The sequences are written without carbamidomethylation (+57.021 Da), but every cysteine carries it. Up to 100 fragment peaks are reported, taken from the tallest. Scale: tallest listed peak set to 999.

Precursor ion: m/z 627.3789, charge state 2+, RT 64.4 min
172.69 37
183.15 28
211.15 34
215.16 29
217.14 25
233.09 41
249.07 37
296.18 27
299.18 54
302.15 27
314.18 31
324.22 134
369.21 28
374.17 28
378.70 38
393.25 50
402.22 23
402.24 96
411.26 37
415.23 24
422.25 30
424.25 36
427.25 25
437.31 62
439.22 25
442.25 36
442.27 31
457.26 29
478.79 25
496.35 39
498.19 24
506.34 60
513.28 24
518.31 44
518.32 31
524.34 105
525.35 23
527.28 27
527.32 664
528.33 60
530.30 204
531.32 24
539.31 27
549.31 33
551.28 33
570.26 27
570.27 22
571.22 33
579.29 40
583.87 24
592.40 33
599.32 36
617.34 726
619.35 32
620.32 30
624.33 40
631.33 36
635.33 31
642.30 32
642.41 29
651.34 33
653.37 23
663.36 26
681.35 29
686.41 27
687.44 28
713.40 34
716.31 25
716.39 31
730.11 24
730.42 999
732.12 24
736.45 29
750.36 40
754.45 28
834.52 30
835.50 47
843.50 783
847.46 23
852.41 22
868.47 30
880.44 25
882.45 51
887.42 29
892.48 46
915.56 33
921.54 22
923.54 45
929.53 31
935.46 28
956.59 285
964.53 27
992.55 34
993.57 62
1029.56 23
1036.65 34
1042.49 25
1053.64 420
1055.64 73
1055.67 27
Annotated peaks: y3-NH3 314.18, int LPL 324.22, b4-H2O 393.25, y4 402.24, b4 411.26, y8^2 422.25, int LPLL 437.31, y9^2 478.79, a5 496.35, b5-H2O 506.34, y5-NH3 513.28, y10-H2O^2 518.32, b5 524.34, y10^2 527.32, y5 530.30, y11^2 583.87, y6-H2O 599.32, y6 617.34, y7 730.42, b8-H2O 834.52, b8-NH3 835.50, y8 843.50, b9 923.54, y9 956.59, y10 1053.64
Suggested sequence: SLPLLLSQAGVR - almost certain, 99%
Elemental formula: C56H100N16O16
Precursor mass error: -5.6 ppm
Explained intensity: 68%
Bonds covered: 9 of 11
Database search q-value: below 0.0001
Protein: N-sulphoglucosamine sulphohydrolase (SGSH, P51688)
Species: Homo sapiens
Precursor neutral mass: 1252.743 Da

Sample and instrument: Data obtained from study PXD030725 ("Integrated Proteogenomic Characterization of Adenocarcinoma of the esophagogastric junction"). This one is from Homo sapiens. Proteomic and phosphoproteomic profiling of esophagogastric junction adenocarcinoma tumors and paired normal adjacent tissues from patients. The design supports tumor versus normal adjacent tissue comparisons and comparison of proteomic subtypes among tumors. Conditions of this sample: material: esophagogastric junction tissue. Proteins were digested with trypsin. Run on autoflex.